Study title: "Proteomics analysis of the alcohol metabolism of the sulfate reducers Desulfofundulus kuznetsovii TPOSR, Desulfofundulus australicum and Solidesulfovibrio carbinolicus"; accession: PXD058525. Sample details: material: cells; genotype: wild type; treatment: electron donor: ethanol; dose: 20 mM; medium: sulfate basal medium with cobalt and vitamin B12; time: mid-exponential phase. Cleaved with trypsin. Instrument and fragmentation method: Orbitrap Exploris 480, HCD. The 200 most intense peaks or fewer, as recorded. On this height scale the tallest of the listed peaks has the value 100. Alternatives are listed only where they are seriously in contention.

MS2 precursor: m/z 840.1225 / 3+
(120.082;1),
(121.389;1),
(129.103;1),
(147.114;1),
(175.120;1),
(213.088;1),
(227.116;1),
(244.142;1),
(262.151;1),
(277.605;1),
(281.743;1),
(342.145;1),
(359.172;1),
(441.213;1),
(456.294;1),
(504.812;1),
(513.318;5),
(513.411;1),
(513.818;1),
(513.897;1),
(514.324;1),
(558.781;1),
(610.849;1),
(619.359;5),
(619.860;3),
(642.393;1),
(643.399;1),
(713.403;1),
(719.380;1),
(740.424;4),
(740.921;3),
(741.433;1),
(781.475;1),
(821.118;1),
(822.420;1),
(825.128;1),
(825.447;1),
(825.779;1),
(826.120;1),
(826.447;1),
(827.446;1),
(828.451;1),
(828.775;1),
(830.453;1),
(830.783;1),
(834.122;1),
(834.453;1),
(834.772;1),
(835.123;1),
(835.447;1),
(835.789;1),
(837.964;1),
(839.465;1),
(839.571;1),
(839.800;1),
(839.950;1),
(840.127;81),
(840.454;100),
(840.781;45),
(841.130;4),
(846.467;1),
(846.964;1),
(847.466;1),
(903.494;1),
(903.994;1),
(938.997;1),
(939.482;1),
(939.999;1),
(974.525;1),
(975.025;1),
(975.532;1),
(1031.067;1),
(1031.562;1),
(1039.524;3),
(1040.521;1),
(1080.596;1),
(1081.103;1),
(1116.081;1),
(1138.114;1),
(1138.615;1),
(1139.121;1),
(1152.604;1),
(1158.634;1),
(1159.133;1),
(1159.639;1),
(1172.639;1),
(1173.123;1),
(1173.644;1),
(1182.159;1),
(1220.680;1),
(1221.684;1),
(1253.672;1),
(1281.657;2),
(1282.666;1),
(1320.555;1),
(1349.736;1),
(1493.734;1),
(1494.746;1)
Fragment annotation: y1 175.120, y6 642.393, y8 2+ 456.294, y9 2+ 513.318, y11 2+ 619.359, y13 2+ 740.424, y15 2+ 846.467, y16 2+ 903.494, y18 2+ 974.525, y19 2+ 1031.067, y20 2+ 1080.596, y21 2+ 1138.114, b2 244.142, b3 359.172, b7 713.403, b8 827.446, b10 1039.524, b11 1152.604, b12 1281.657, b14 1493.734, b17 2+ 938.997, b21 2+ 1116.081, b22 2+ 1172.639, y7-NH3 781.475, y9-NH3 2+ 504.812, y11-NH3 1220.680, y11-NH3 2+ 610.849, y12-NH3 1349.736, y15-NH3 2+ 837.964, b2-NH3 227.116, b3-NH3 342.145, b4-NH3 441.213, p-H2O 3+ 834.122, p-NH3 3+ 834.453, p 3+ 840.127, int(PD) 213.088, y9 2+ isotope 513.818, y9 2+ 2nd isotope 514.324, y11 2+ isotope 619.860, y6 isotope 643.399, y13 2+ isotope 740.921, b8 isotope 828.451, p 3+ isotope 840.454, y15 2+ isotope 846.964, y15 2+ 2nd isotope 847.466, y16 2+ isotope 903.994, y18 2+ isotope 975.025, y18 2+ 2nd isotope 975.532, y19 2+ isotope 1031.562, b10 isotope 1040.521, y20 2+ isotope 1081.103, y21 2+ isotope 1138.615, y21 2+ 2nd isotope 1139.121, y11-NH3 isotope 1221.684, b12 isotope 1282.666, b14 isotope 1494.746
Proposed sequence: SRDVIAANPDIEPDNIRPGTVLR
Confidence: firm, 99%
Modified residues: none
Precursor mass error: +6.2 ppm
Share of listed intensity explained: 78%
Bonds covered: 14 of 22
Observed mass: 2517.346 Da
Residues the ladder does not order: S1-R2, P9-D10, P13-D14, I16-R17, P18-V21